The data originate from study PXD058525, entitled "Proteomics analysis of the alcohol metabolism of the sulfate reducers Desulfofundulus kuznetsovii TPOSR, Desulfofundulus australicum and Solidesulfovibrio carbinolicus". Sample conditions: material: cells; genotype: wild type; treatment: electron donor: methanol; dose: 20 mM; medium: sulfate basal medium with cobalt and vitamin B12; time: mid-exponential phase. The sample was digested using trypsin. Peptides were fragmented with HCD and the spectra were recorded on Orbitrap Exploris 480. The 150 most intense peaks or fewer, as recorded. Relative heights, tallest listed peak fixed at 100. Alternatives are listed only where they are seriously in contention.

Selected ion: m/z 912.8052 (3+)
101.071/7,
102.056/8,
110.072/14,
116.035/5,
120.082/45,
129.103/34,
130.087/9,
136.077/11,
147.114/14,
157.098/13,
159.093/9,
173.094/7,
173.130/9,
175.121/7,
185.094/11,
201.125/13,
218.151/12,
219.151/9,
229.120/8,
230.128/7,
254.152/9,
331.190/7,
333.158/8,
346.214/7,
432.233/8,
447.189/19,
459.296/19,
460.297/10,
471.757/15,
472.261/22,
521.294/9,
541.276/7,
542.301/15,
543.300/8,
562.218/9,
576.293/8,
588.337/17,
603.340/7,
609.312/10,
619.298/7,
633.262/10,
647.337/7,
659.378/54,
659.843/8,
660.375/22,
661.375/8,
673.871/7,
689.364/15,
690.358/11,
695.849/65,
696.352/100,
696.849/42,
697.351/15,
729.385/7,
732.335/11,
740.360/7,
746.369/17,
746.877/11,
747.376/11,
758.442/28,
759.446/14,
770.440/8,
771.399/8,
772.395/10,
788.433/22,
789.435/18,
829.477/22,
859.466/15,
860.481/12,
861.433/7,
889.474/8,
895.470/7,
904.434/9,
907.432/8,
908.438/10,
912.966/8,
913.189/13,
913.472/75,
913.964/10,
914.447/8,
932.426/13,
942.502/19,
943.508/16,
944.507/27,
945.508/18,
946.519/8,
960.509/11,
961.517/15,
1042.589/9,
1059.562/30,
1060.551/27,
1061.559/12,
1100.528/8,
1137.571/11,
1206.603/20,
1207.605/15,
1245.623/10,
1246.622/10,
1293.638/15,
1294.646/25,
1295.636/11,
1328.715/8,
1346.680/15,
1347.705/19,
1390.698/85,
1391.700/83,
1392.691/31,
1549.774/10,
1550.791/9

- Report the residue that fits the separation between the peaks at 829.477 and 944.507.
  The difference is 115.030, which corresponds to aspartate (D), residue mass 115.027.

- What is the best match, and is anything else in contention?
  {"LDKNAFVATVEGTPSFDDAVAELQAK": "very high"}

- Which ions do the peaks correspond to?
  Imm-Q: 101.071
Imm-E: 102.056
Imm-F: 120.082
y1-H2O: 129.103
y1-NH3: 130.087
y1: 147.114
internal-PS-CO: 157.098
internal-AT: 173.094
internal-PS: 185.094
a2: 201.125
y2: 218.151
b2: 229.120
internal-NAF: 333.158
y3: 346.214
internal-PSFD: 447.189
y4: 459.296
y4 isotope: 460.297
b9-H2O++: 471.757
b10-H2O++: 521.294
b5: 542.301
b5 isotope: 543.300
internal-PSFDD: 562.218
y5: 588.337
y6: 659.378
y6 isotope: 660.375
y6 2nd isotope: 661.375
b6: 689.364
y13++: 695.849
y13++ isotope: 696.352
y13++ 2nd isotope: 696.849
y13++ 3rd isotope: 697.351
y14++: 746.369
y14++ isotope: 746.877
y14++ 2nd isotope: 747.376
y7: 758.442
y7 isotope: 759.446
b7-NH3: 771.399
b7: 788.433
b7 isotope: 789.435
y8: 829.477
b8: 859.466
b9-H2O: 942.502
b9-H2O isotope: 943.508
y9: 944.507
y9 isotope: 945.508
y9 2nd isotope: 946.519
b9: 960.509
y11: 1206.603
y11 isotope: 1207.605
b12: 1245.623
b12 isotope: 1246.622
y12: 1293.638
b13-H2O: 1328.715
b13: 1346.680
y13: 1390.698
y13 isotope: 1391.700
y13 2nd isotope: 1392.691

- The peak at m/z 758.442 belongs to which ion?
  The signal at m/z 758.442 is annotated y7: the last 7 residues (VAELQAK), charge 1+.

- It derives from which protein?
  Sirohydrochlorin cobaltochelatase (C3Y92_13805, A0A4P6I302, Solidesulfovibrio carbinolicus), residues 203 to 228.

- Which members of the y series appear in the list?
  y1, y2, y3, y4, y5, y6, y7, y8, y9, y11, y12, y13 and y14.